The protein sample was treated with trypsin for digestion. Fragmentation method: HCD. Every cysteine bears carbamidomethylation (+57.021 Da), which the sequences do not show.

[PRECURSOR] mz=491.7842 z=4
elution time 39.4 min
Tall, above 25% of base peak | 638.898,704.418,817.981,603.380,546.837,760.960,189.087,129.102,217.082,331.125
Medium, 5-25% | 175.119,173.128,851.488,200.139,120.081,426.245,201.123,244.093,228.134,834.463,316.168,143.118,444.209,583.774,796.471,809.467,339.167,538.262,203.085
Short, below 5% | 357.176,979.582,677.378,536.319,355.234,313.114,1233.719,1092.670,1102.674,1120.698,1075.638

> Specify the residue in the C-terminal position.
R, that is, arginine.

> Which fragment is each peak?
y1	175.119
y6	851.488
y6++	426.245
y7	979.582
y8	1092.670
y8++	546.837
y9++	603.380
y10++	638.898
y11++	704.418
y12++	760.960
y13++	817.981
b2	201.123
b4	444.209
y6-NH3	834.463
y8-NH3	1075.638
y13-NH3++	809.467
a2	173.128
int(SE-CO)	189.087
int(NL-CO)	200.139
int(MA)	203.085
int(SE)	217.082
int(NL)	228.134
int(EN)	244.093
int(SEN-H2O)	313.114
int(LMA)	316.168
int(SEN)	331.125
int(ENL-H2O)	339.167
int(ENL)	357.176
int(PYFLR)	677.378
imm. F	120.081

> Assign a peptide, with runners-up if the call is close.
ISENLMAIIKPYFLRR
Confidence: 0.99
Competing matches: n/a

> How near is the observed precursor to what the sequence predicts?
Theoretical m/z = 491.7842, thus error = 0.0 ppm.

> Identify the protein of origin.
DNA excision repair protein ERCC-6-like (ERCC6L, Q2NKX8), residues 313 to 328.

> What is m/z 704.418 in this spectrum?
At m/z 704.418: y11++, corresponding to the last 11 residues (MAIIKPYFLRR), charge 2+.

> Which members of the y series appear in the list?
y1, y6, y7, y8, y9, y10, y11, y12 and y13.